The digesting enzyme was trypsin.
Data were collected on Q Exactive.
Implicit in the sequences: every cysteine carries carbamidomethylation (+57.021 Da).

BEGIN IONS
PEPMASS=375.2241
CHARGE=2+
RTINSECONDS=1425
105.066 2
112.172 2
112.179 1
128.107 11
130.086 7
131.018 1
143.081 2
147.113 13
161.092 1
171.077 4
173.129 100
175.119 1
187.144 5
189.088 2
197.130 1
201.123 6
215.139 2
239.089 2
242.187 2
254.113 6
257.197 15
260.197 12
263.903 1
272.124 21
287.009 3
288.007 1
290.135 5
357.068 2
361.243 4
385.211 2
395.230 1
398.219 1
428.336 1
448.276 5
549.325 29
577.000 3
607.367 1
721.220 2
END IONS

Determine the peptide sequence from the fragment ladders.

Precursor (2+) at m/z 375.2241: neutral mass 748.434 Da.

Start at 19.018 (water plus a proton) and follow the y series from the C-terminus:
y1 147.113: +128.095 = K
y2 260.197: +113.084 = L/I
y3 361.243: +101.046 = T
y4 448.276: +87.033 = S
y5 549.325: +101.049 = T
Final y -> MH+: 200.12 = a gap that may be L/I + S, or T + V (this step gives no order)

Putting the steps together: [200.12]TSTLK. This is not a full sequence. Leu and Ile weigh the same, so both are written L.

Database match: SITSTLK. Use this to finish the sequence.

Gap 200.12 -> SI (200.116)
The whole peptide comes to 748.433 Da, against 748.434 measured.

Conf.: 99%
Annotated peaks: y1+ = 147.113; y2+ = 260.197; y3+ = 361.243; y4+ = 448.276; y5+ = 549.325; b2+ = 201.123; y1-NH3+ = 130.086; y2-H2O+ = 242.187; a2+ = 173.129; TS-CO internal = 161.092; TS-H2O internal = 171.077; IT-CO internal = 187.144; TS internal = 189.088; IT-H2O internal = 197.130; IT internal = 215.139; TST-H2O internal = 272.124; TST internal = 290.135